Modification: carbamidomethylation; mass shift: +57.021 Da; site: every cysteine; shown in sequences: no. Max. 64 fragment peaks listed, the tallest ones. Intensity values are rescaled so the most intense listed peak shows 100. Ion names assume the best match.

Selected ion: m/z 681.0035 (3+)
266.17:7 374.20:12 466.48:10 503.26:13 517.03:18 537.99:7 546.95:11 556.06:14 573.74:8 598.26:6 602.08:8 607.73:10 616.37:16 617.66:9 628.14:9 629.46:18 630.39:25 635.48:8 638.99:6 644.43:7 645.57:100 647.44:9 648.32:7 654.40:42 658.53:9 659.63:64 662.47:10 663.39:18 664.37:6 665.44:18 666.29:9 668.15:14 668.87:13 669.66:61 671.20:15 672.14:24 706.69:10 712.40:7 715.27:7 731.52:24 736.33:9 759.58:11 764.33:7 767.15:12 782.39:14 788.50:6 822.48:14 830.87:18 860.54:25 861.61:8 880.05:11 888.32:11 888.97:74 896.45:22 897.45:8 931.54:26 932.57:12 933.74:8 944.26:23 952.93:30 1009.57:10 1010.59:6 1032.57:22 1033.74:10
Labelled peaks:
- 374.20: y3
- 503.26: y4
- 616.37: y5
- 731.52: y6
- 860.54: y7
- 931.54: y8
- 466.48: y8 2+
- 1032.57: y9
- 517.03: y9 2+
- 602.08: y11 2+
- 630.39: y12 2+
- 767.15: y15 2+
- 830.87: y16 2+
- 952.93: y18 2+
- 635.48: y18 3+
- 266.17: b2
- 782.39: b7
- 896.45: b9
- 1009.57: b10
- 556.06: b11 2+
- 764.33: b7-H2O
- 546.95: b11-H2O 2+
- 861.61: y7 M+1
- 897.45: b9 M+1
- 932.57: y8 M+1
- 1010.59: b10 M+1
- 1033.74: y9 M+1
Proposed peptide: HQDQSSVGGLTAEDIEKAR [firm]
Modifications: none
Chemical formula: C83H137N27O33
Calculated mass: 2039.9872 Da
Precursor error: +0.7 ppm
Matched intensity: 37%
Cleavages seen: 14 of 18
Species: Mus musculus
Cleavage: one end was not made by the enzyme
Order not fixed by the main ion series: S5-V7, K17-R19

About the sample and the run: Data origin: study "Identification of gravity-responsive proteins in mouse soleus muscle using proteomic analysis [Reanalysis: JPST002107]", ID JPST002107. The analysed material came from Mus musculus. Proteomic study of mouse soleus muscle under altered gravity (spaceflight, hypergravity and hindlimb unloading) to find gravity-responsive proteins linked to muscle and bone loss. Muscles from male C57BL/6J mice were analysed against matched controls, and soluble and insoluble protein fractions appear to have been measured separately. Sample details: strain: C57BL/6J; material: soleus muscle; treatment: hindlimb unloading. Peptides were generated by digestion with trypsin. The experiment used LTQ Orbitrap Elite as its mass spectrometer. Fragments were measured at unit resolution, so match them within 0.5 m/z.